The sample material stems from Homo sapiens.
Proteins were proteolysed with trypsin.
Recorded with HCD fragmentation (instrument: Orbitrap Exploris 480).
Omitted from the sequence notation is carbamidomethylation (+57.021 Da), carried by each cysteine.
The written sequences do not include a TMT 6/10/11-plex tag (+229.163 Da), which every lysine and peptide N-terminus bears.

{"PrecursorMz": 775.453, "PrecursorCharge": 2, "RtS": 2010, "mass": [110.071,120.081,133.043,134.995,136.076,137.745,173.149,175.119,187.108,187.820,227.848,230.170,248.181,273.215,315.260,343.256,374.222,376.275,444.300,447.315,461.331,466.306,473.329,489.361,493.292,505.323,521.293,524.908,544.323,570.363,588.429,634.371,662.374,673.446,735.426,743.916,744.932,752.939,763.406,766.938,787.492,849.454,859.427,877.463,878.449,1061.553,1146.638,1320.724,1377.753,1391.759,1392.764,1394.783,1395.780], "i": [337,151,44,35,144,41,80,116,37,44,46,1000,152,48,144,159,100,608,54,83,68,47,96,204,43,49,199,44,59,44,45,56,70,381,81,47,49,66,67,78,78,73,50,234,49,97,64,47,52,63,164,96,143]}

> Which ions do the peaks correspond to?
- 230.170: tag ion
- 315.260: a(1)
- 343.256: b(1)
- 376.275: y(1)
- 444.300: b(2)
- 489.361: y(2)
- 634.371: a(3)
- 662.374: b(3)
- 673.446: y(4)
- 766.938: p-NH3^2
- 787.492: y(5)
- 877.463: b(5)
- 1061.553: b(7)

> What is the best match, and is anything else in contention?
LTW(diox)TNPSIK [fairly high]

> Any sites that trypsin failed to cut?
None present.